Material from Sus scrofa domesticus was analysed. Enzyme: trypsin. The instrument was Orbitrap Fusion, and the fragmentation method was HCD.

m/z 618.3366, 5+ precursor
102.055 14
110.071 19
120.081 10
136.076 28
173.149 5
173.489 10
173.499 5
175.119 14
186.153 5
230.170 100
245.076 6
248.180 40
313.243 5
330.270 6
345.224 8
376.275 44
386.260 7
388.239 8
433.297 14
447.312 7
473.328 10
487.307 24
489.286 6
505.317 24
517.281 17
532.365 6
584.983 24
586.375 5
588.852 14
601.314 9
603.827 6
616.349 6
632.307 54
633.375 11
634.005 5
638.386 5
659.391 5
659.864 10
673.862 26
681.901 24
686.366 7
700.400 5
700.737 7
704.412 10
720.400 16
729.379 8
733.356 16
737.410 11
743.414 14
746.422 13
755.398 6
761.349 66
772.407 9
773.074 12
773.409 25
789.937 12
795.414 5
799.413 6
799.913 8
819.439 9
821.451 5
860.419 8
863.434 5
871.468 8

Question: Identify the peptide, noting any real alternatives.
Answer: (+229.16)-GTEDEVEK(+229.16)YSESVK(+229.16)DAQEK(+229.16)
Confidence: 99%

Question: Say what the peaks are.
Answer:
* 376.275 = y1
* 505.317 = y2
* 633.375 = y3
* 704.412 = y4
* 819.439 = y5
* 588.852 = y6++
* 638.386 = y7++
* 681.901 = y8++
* 746.422 = y9++
* 789.937 = y10++
* 871.468 = y11++
* 700.400 = y12+++
* 743.414 = y13+++
* 388.239 = b2
* 517.281 = b3
* 632.307 = b4
* 761.349 = b5
* 860.419 = b6
* 673.862 = b8++
* 755.398 = b9++
* 863.434 = b11++
* 795.414 = b15+++
* 487.307 = y2-H2O
* 616.349 = y3-NH3
* 737.410 = y9-H2O++
* 489.286 = a3
* 733.356 = a5
* 245.076 = internal-ED
* 586.375 = internal-VEK(+229.16)
* 659.391 = internal-SVK(+229.16)D
* 102.055 = imm(E)
* 136.076 = imm(Y)
* 230.170 = tag ion
* 700.737 = y12+++ isotope